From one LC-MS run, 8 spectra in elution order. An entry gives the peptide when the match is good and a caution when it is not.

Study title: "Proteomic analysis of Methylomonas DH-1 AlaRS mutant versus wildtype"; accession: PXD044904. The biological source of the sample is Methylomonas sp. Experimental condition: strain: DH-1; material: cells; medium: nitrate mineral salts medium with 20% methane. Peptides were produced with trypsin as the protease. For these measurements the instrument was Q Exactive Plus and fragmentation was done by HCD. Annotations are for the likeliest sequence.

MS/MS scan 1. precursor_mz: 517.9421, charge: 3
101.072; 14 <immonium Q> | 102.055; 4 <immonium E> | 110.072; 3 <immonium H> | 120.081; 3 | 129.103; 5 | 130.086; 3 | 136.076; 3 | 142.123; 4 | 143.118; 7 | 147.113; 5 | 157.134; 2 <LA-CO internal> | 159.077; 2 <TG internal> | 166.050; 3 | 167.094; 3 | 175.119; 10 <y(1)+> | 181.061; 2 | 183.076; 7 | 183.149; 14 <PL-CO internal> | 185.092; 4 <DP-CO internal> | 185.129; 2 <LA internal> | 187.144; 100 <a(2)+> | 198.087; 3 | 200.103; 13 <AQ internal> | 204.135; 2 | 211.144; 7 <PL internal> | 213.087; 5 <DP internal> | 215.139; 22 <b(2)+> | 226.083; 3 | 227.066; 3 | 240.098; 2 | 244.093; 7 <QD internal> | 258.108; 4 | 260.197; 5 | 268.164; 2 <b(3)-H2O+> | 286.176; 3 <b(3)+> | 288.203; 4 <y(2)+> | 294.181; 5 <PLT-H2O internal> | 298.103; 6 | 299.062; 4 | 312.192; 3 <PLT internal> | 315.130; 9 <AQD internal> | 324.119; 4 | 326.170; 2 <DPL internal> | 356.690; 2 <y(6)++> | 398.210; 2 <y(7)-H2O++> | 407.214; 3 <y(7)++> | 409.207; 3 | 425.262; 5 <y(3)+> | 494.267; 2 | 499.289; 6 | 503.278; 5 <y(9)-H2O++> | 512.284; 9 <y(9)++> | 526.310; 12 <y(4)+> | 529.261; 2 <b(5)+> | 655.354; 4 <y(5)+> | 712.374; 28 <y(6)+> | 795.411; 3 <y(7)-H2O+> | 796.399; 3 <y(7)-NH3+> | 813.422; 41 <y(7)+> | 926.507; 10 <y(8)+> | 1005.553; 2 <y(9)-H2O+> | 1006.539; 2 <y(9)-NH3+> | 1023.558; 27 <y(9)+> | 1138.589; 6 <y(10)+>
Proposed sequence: TLAQDPLTGETHLR - 0.99
Bonds covered: 12 of 13

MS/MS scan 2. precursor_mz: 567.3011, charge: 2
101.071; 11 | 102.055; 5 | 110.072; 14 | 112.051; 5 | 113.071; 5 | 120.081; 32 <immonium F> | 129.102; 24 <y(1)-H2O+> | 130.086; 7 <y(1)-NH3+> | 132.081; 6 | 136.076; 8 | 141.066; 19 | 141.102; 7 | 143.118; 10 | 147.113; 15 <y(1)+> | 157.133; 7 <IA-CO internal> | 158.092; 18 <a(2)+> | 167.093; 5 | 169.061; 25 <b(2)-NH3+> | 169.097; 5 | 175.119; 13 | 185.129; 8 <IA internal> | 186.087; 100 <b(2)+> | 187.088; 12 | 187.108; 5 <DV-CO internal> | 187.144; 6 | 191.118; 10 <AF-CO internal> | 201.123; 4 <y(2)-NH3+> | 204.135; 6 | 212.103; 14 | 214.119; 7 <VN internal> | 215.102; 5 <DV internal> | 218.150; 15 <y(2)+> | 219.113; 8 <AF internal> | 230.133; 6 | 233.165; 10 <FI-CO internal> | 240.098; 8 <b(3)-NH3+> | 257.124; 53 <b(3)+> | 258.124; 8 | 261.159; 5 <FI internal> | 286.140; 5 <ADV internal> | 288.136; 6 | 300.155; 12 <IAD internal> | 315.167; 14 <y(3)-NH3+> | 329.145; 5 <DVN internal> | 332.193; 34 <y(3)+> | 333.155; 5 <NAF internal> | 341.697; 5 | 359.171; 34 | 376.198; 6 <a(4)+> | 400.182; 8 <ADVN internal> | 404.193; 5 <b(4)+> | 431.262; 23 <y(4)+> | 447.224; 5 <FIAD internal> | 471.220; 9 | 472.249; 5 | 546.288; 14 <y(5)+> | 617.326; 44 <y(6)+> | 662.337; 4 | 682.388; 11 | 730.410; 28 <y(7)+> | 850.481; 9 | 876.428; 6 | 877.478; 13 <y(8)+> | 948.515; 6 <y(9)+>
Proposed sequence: ANAFIADVNAK - 0.99
Bonds covered: 9 of 10

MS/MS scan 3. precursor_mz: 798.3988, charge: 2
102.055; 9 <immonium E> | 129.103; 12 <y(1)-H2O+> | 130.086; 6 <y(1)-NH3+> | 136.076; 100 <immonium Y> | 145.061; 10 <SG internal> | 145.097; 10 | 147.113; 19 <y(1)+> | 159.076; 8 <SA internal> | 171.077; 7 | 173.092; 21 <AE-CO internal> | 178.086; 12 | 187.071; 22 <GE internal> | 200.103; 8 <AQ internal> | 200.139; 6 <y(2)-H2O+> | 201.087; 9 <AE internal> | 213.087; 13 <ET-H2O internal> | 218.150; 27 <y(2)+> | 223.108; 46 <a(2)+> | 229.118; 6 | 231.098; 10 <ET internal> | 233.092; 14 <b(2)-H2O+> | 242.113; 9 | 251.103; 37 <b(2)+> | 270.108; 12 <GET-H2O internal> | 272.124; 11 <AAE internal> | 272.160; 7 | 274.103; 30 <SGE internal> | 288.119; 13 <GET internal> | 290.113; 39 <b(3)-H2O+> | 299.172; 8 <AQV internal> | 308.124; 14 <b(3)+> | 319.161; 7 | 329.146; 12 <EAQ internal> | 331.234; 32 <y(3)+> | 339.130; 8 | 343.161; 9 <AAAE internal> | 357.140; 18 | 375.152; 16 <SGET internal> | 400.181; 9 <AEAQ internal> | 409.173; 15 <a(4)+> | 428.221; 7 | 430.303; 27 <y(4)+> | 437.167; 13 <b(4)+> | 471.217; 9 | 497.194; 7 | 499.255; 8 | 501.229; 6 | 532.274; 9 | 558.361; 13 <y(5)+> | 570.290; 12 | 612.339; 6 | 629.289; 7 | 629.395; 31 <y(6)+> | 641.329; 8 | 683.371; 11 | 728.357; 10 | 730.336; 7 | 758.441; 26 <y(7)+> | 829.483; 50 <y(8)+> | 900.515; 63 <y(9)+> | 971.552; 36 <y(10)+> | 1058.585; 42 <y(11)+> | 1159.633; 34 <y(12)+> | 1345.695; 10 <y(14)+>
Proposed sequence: YSGETSAAAEAQVLAK - 0.99
Bonds covered: 14 of 15

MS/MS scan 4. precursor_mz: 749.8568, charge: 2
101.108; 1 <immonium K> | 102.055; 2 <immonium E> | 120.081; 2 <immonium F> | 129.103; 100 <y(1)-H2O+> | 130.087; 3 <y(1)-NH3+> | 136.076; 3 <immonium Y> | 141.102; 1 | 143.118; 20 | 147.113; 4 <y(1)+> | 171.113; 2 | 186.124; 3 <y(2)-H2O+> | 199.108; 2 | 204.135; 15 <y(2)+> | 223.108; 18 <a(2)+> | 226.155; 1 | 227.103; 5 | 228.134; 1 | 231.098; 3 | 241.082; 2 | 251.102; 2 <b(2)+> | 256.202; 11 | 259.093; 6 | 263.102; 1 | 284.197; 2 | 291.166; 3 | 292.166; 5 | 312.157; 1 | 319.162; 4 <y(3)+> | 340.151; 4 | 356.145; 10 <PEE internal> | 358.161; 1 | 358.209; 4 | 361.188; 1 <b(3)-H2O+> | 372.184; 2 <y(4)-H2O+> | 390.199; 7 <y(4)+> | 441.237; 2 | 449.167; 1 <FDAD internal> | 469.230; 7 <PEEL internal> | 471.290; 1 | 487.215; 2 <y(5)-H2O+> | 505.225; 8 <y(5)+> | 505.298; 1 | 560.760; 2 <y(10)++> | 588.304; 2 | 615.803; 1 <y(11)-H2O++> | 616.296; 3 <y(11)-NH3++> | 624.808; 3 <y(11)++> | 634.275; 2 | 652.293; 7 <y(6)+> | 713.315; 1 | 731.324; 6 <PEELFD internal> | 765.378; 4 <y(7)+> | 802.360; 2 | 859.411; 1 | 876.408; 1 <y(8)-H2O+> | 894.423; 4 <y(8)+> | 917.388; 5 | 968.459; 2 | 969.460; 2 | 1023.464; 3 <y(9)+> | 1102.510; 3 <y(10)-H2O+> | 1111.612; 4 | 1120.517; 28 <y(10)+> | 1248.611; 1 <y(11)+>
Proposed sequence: SYKPEELFDADGK - 0.99
Bonds covered: 11 of 12

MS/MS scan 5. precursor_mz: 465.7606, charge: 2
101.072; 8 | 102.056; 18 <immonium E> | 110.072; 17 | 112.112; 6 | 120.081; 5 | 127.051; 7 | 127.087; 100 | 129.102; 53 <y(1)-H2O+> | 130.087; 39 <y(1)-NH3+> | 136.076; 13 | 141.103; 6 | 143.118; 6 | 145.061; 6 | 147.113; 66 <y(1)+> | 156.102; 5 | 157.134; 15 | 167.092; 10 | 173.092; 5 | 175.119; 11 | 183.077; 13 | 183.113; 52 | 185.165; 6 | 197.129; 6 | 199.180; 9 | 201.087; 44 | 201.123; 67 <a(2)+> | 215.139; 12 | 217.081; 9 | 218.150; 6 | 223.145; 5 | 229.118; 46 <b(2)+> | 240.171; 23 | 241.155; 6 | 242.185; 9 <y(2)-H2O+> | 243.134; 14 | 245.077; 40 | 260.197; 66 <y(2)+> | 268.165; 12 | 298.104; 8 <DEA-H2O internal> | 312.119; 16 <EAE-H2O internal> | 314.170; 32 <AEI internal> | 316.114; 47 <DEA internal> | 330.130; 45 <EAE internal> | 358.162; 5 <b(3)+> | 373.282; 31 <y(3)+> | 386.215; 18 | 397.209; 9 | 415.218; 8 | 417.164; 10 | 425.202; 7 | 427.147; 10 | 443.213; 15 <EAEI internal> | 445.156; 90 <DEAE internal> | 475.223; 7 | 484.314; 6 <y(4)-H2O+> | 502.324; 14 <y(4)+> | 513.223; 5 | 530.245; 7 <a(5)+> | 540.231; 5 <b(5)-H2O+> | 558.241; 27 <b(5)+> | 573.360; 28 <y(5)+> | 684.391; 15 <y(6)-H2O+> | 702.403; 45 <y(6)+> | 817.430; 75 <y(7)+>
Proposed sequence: LDEAEILK - 0.65; alternatively IDEAELLK - 0.35

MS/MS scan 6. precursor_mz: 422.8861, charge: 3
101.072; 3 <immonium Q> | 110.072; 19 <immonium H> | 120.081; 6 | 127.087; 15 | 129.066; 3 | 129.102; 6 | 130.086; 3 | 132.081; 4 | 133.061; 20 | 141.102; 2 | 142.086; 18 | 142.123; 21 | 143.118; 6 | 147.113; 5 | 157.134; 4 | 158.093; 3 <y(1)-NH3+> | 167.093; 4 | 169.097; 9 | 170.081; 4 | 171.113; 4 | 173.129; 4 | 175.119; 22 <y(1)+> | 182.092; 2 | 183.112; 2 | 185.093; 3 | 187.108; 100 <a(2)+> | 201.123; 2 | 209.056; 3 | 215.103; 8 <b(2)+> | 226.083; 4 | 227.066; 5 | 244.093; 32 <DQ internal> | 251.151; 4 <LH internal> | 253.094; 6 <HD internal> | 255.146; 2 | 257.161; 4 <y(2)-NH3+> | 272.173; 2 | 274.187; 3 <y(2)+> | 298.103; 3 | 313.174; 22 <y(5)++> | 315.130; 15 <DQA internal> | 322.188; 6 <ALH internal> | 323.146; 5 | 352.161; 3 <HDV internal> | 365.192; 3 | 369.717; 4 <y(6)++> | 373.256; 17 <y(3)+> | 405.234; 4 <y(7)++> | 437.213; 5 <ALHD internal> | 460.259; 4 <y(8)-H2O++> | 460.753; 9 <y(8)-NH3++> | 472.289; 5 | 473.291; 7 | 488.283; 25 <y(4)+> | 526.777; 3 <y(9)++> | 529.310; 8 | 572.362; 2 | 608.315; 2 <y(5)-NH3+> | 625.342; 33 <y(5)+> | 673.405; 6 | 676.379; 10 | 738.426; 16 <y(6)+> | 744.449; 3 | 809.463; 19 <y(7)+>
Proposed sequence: DVDQALHDVVR - 0.99
Bonds covered: 8 of 10

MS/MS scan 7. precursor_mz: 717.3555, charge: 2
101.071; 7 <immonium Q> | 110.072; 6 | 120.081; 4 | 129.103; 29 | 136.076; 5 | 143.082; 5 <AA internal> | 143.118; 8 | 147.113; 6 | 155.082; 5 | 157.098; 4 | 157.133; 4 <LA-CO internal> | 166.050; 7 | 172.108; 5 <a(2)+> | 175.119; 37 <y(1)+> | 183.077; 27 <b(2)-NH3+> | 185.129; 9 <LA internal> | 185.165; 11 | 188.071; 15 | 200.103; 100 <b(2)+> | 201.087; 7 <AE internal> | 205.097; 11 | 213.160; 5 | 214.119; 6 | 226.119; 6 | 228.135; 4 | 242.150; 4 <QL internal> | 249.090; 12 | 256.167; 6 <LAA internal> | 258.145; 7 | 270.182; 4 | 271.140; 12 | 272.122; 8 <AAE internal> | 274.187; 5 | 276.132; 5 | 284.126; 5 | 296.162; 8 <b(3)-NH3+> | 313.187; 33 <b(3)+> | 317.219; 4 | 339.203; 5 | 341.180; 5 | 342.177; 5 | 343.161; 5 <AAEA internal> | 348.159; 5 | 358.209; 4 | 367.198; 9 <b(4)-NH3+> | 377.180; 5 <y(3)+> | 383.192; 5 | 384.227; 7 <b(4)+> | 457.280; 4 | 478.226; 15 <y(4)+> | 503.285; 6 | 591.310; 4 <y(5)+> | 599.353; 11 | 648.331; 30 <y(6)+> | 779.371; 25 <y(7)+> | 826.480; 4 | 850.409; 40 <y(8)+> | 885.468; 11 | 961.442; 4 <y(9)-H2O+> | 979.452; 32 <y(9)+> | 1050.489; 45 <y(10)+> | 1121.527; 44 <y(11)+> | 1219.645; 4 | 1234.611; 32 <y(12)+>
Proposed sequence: AQLAAEAMGITSDR - 0.99
Bonds covered: 11 of 13

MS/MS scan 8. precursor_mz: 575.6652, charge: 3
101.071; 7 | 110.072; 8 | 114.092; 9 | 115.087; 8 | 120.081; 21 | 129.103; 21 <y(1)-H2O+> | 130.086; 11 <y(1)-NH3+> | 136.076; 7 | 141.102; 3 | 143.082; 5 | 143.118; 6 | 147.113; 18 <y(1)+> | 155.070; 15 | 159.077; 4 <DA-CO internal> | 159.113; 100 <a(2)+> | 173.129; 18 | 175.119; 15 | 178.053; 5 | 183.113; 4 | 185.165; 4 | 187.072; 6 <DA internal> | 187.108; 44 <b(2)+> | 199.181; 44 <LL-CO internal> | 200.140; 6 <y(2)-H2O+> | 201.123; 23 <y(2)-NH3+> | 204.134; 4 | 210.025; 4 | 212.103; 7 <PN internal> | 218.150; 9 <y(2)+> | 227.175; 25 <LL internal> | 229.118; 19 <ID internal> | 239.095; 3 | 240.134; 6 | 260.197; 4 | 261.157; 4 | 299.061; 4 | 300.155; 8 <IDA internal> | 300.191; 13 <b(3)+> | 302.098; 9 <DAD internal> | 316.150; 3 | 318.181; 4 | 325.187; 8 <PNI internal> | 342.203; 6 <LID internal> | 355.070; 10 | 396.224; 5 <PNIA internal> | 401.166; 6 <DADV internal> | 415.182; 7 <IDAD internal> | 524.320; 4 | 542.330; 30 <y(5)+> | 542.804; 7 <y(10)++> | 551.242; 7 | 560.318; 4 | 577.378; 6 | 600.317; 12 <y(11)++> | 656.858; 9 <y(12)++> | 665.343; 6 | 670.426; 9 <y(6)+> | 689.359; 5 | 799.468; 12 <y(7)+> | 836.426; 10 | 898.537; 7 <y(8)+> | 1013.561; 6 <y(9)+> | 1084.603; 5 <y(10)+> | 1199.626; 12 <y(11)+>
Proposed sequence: SVLLIDADVEKPNIAK - 0.99
Bonds covered: 12 of 15